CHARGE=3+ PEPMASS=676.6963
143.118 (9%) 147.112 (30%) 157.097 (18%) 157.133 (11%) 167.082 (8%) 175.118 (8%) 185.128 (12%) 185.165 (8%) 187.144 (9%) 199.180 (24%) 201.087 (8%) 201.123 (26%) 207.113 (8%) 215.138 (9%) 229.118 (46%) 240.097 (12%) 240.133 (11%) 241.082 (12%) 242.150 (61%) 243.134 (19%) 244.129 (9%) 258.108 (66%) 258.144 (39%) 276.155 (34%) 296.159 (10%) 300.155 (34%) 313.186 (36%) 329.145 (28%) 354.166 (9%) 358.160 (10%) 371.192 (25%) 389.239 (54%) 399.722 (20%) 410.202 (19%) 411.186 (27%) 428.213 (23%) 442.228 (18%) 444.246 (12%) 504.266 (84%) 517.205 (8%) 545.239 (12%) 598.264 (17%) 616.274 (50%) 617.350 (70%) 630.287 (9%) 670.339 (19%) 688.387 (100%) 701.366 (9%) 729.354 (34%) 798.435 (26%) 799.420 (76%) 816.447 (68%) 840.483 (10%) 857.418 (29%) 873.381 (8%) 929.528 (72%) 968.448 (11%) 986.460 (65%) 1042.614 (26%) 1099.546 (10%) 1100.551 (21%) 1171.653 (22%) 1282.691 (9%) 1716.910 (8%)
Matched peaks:
m/z 147.112: y1
m/z 157.097: b2
m/z 157.133: int AI-CO
m/z 185.128: int AI
m/z 201.087: int AE
m/z 201.123: int ID-CO
m/z 215.138: int EL-CO
m/z 229.118: int ID
m/z 240.097: int QE-H2O
m/z 242.150: int IQ
m/z 243.134: int EL
m/z 258.108: int QE
m/z 258.144: y2-H2O
m/z 276.155: y2
m/z 300.155: int AID
m/z 313.186: int AIQ
m/z 329.145: int GAEA
m/z 358.160: int DLE
m/z 371.192: int IQE
m/z 389.239: y3
m/z 399.722: y7-H2O²⁺
m/z 428.213: int QAID
m/z 442.228: int EAIQ
m/z 504.266: y4
m/z 545.239: b6
m/z 598.264: b7-H2O
m/z 616.274: b7
m/z 617.350: y5
m/z 688.387: y6
m/z 701.366: a8
m/z 729.354: b8
m/z 798.435: y7-H2O
m/z 799.420: y7-NH3
m/z 816.447: y7
m/z 857.418: b9
m/z 929.528: y8
m/z 968.448: b10-H2O
m/z 986.460: b10
m/z 1042.614: y9
m/z 1099.546: b11
m/z 1171.653: y10
m/z 1282.691: y11-NH3
First choice: VGMGAEAIQELLQAIDLEK (0.99)
Chemical formula: C88H150N22O30S
Calculated monoisotopic mass: 2027.0609 Da
Error: +3.0 ppm
Intensity explained: 84%
Bonds covered: 14 of 18
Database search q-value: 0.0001
From protein: DNA-directed RNA polymerase subunit beta' (rpoC, C7GG92)
Residues: 177-195
Taxon: Roseburia intestinalis
Stretches of unproven order: V1-G2, M3-E6

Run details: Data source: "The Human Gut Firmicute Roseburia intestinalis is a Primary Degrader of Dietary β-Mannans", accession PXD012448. Material from Roseburia intestinalis L1-82 was analysed. Experimental condition: strain: L1-82; genome: PRJNA30005; medium: YCFA with 0.5% glucose; time: mid-exponential phase. Protease: trypsin. Instrument: Q Exactive (fragmentation by HCD).